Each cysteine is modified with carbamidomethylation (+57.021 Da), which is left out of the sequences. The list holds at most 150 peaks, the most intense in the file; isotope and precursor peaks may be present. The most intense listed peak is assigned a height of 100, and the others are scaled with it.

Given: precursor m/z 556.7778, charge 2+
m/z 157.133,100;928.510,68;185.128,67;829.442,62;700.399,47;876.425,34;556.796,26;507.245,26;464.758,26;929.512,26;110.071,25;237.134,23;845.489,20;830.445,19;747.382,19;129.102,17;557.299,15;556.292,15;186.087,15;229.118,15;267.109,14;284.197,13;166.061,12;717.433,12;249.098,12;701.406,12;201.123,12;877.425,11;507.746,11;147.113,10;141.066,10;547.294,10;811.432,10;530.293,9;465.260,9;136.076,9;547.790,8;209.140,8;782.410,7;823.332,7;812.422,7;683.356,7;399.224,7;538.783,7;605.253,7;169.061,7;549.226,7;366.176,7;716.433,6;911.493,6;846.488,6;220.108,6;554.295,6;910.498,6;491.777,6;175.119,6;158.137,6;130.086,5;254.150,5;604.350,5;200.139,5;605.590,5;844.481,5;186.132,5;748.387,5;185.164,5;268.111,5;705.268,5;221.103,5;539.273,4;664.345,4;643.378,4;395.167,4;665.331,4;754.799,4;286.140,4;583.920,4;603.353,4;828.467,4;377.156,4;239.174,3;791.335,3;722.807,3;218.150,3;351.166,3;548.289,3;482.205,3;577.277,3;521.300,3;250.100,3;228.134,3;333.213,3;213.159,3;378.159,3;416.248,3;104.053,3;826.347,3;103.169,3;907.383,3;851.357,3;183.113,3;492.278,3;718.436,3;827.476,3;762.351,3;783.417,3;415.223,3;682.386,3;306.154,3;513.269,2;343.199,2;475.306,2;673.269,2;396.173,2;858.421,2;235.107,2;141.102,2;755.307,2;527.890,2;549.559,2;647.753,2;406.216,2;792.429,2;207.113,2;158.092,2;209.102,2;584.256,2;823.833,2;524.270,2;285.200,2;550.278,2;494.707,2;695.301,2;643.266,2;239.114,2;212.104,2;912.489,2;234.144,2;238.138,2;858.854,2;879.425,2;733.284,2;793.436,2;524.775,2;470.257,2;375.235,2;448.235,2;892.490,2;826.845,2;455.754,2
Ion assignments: y1 +R = 175.119 | y3 +LC = 448.235 | y4 +E = 577.277 | y6 +GI = 747.382 | y7 +E = 876.425 | y8^2 +H = 507.245 | b2 +VH = 237.134 | b3 +E = 366.176 | b4^2 +G = 212.104 | b6 +IE = 665.331 | y1-17 = 158.092 | y7-18 = 858.421 | a2 = 209.140 | imm. H = 110.071 | b2 isotope = 238.138 | y8^2 isotope = 507.746 | y6 isotope = 748.387 | y7 isotope = 877.425
Candidate: VHEGIELCR
Reliability: very high, 99%
Elemental formula: C46H77N15O15S; Error: -3.0 ppm; Backbone bonds with an ion: 7 of 8; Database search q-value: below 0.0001

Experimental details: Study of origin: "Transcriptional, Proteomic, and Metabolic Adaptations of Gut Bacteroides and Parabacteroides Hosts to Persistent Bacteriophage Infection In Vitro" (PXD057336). Protease used: trypsin. Spectra were recorded on Orbitrap Exploris 480 using HCD fragmentation.